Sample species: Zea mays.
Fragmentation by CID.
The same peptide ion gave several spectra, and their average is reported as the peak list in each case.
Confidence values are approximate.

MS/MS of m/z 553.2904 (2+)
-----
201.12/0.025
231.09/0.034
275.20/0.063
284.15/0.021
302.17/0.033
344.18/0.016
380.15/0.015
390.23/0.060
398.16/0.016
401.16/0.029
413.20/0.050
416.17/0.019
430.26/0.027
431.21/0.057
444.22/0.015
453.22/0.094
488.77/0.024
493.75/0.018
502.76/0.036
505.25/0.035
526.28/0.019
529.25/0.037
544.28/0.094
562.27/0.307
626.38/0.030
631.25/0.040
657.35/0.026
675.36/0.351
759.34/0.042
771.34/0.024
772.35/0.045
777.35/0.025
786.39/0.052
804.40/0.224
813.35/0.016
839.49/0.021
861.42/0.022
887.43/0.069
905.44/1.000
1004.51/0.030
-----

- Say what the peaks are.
  275.20 [y2] | 390.23 [y3] | 505.25 [y4] | 562.27 [y5] | 675.36 [y6] | 804.40 [y7] | 905.44 [y8] | 453.22 [y8(2+)] | 1004.51 [y9] | 502.76 [y9(2+)] | 201.12 [b2] | 302.17 [b3] | 431.21 [b4] | 657.35 [y6-H2O] | 786.39 [y7-H2O] | 887.43 [y8-H2O] | 444.22 [y8-H2O(2+)] | 493.75 [y9-H2O(2+)] | 284.15 [b3-H2O] | 413.20 [b4-H2O] | 526.28 [b5-H2O] | 813.35 [b8-H2O] | 544.28 [prec-H2O(2+)] | 231.09 [internal TE] | 344.18 [internal TEI] | 401.16 [internal IGDD] | 416.17 [internal GDDK]

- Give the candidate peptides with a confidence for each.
  TVTEIGDDKK
ID confidence: 99%
Not ruled out: none in contention

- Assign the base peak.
  m/z 905.44, ion y8, the last 8 residues (TEIGDDKK), charge 1+.

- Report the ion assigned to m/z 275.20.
  Ion y2 is the peak at m/z 275.20: the last 2 residues (KK), charge 1+.

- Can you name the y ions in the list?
  y2, y3, y4, y5, y6, y7, y8 and y9.

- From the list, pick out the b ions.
  b2, b3 and b4.